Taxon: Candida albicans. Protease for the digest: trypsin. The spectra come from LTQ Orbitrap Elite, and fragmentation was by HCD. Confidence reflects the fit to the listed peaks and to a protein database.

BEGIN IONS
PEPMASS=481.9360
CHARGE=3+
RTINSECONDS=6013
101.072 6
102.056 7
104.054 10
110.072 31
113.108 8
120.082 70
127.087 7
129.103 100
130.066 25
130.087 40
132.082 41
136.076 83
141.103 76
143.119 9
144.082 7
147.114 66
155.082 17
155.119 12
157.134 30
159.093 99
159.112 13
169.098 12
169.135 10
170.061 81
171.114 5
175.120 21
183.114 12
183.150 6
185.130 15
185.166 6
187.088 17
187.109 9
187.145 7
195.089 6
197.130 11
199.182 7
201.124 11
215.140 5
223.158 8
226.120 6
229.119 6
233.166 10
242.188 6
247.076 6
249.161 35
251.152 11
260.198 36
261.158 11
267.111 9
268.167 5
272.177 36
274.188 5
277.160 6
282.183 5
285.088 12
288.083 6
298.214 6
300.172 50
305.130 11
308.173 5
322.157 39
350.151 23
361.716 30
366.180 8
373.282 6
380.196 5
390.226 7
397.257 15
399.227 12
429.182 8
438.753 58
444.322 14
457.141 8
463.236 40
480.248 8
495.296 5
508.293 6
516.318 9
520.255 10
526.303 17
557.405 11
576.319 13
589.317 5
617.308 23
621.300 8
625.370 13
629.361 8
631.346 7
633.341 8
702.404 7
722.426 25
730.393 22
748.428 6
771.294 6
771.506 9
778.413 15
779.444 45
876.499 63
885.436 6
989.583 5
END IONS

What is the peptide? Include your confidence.
WDDGAKDVIAIIK (almost certain)

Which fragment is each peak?
129.10 = y1-18, 130.09 = y1-17, 147.11 = y1, 159.09 = imm. W, 187.15 = y3(2+), 242.19 = y2-18, 260.20 = y2, 373.28 = y3, 444.32 = y4, 557.41 = y5, 629.36 = y12(2+), 771.29 = b7-17, 771.51 = y7

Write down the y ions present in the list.
y1, y2, y3, y4, y5, y7 and y12.